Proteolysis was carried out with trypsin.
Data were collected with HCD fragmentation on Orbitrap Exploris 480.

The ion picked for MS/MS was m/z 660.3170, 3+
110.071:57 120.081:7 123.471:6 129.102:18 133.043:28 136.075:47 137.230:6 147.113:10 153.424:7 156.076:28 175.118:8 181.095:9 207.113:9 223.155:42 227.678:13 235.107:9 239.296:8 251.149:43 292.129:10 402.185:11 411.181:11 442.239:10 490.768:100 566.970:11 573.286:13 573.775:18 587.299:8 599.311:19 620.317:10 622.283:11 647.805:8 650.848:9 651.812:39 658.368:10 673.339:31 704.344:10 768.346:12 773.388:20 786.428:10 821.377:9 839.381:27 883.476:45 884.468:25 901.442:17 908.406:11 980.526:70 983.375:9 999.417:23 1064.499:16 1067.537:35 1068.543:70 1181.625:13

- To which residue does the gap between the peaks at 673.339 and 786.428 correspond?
  The two peaks differ by 113.089; this matches leucine or isoleucine (L/I), residue mass 113.084.

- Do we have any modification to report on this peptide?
  Yes. Modification entry: carbamidomethylation on C3 and carbamidomethylation on C8.

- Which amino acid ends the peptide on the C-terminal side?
  R, that is, arginine.

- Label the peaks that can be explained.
  175.118 = y_1 +R, 673.339 = y_5, 786.428 = y_6 +L, 883.476 = y_7 +P, 442.239 = y_7 2+, 980.526 = y_8 +P, 490.768 = y_8 2+, 251.149 = b_2 +LH, 411.181 = b_3 +C[Carbamidomethyl], 768.346 = b_6 +QTQ, 839.381 = b_7 +A, 999.417 = b_8 +C[Carbamidomethyl], 622.283 = b_5-H2O, 821.377 = b_7-H2O, 223.155 = a_2, 110.071 = imm H, 133.043 = imm C(cam)

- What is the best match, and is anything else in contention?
  LHC[Carbamidomethyl]QTQAC[Carbamidomethyl]PPLSWPQR (secure)